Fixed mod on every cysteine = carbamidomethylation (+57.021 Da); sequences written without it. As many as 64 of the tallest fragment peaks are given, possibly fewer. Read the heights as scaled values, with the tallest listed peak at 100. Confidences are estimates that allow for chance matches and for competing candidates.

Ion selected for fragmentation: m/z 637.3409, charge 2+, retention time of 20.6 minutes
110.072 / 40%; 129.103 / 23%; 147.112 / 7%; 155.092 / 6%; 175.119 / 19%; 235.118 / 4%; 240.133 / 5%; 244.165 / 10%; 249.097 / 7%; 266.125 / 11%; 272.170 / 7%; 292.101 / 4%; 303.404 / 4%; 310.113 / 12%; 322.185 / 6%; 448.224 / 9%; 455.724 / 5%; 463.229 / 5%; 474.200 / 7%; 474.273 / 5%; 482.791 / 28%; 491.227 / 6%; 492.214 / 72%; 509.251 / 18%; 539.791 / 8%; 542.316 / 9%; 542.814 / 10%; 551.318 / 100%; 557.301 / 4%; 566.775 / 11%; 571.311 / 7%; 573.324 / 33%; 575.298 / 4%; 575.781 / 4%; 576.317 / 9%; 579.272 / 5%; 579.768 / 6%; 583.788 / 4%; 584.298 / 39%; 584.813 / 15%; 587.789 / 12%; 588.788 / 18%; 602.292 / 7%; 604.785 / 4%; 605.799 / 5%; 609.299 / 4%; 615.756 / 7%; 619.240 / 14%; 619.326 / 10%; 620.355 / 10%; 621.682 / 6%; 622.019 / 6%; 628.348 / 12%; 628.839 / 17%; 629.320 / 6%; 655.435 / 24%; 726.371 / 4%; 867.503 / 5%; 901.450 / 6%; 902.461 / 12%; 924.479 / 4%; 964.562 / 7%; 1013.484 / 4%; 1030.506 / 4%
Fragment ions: y1 (175.12) | y5 (655.44) | y7 (867.50) | y8 (964.56) | y8++ (482.79) | y9++ (551.32) | b3 (310.11) | b6 (619.24) | y8-NH3++ (474.27) | y9-H2O++ (542.32) | y9-NH3++ (542.81) | b3-H2O (292.10) | precursor-H2O++ (628.35) | precursor-NH3++ (628.84) | imm. H (110.07)
Peptide matches: {"GDHPPDKRPVR": "fairly high, 90%"}
Matched intensity: 38% | Backbone bonds with an ion: 5 of 10 | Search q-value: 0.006 | Protein: Germinal-center associated nuclear protein (MCM3AP, O60318) | Protein positions: 318-328 | Neutral mass: 1272.667 Da | Order not fixed by the main ion series: G1-D2, P5-D6, K7-V10

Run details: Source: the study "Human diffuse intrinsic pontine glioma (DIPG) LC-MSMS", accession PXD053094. The sample material stems from Homo sapiens. The sample: material: anti-Flag immunoprecipitate from whole-cell lysate; extract: Flag affinity pull-down, SDS-PAGE gel bands. The protease used was trypsin. Instrument = Q Exactive HF; fragmentation = HCD.